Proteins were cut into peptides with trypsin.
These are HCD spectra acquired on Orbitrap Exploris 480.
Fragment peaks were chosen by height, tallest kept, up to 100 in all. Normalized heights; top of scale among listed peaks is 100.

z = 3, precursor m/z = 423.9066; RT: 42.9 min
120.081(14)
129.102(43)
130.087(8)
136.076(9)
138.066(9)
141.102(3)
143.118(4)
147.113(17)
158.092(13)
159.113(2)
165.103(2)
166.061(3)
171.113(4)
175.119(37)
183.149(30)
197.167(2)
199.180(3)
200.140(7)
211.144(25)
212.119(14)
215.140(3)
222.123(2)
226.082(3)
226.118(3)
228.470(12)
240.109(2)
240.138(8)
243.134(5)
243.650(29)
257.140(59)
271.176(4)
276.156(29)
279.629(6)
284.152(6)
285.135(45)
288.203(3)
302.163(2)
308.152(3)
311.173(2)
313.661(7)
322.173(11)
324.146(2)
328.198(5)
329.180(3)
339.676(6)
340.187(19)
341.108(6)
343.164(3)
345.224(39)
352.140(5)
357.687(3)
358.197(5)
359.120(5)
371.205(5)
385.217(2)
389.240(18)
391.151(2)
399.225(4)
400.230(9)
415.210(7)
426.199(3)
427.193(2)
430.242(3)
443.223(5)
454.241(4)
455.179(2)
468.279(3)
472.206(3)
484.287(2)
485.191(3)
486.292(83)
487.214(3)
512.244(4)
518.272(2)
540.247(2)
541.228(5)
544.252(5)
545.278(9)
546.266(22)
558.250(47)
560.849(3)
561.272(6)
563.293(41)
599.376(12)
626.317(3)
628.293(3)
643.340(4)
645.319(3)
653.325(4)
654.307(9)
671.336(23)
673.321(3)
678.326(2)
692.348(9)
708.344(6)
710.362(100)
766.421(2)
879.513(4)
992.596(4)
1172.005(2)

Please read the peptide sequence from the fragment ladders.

Neutral precursor mass: 1268.698 Da, from m/z 423.9066 at charge 3+.

The y-ion series, read from the C-terminus, with a start of 19.018 (water plus a proton):
y1 147.113: +128.095 = K
y2 276.156: +129.043 = E
y3 389.240: +113.084 = L/I
y4 486.292: +97.052 = P
y5 599.376: +113.084 = L/I
Gap between the last y ion and the whole peptide (MH+): 670.33 = a gap, not read here

Reading from the N-terminal end, the b series starts at a proton (1.007):
b2 200.140: +199.133 = possibly A + K
b3 329.180: +129.040 = E
b4 443.223: +114.043 = N
b5 558.250: +115.027 = D
b6 671.336: +113.086 = L/I

Result: {199.133}ENDLLPLEK, incomplete where a mass is shown. Each L may be isoleucine.

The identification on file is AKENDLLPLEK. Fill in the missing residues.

AK accounts for the 199.133 gap (calc. 199.132).
Peptide mass: 1268.698 Da (calculated).

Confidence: confident
What each peak is:
129.102 → y1-H2O
130.087 → y1-NH3
147.113 → y1
200.140 → b2
243.650 → y4²⁺
276.156 → y2
279.629 → b5²⁺
311.173 → b3-H2O
322.173 → internal PLE-H2O
329.180 → b3
340.187 → internal PLE
341.108 → internal END-H2O
343.164 → internal NDL
359.120 → internal END
389.240 → y3
400.230 → y10³⁺
426.199 → b4-NH3
443.223 → b4
468.279 → y4-H2O
472.206 → internal ENDL
486.292 → y4
487.214 → internal KEND
540.247 → b5-H2O
541.228 → b5-NH3
558.250 → b5
599.376 → y5
643.340 → a6
653.325 → b6-H2O
654.307 → b6-NH3
671.336 → b6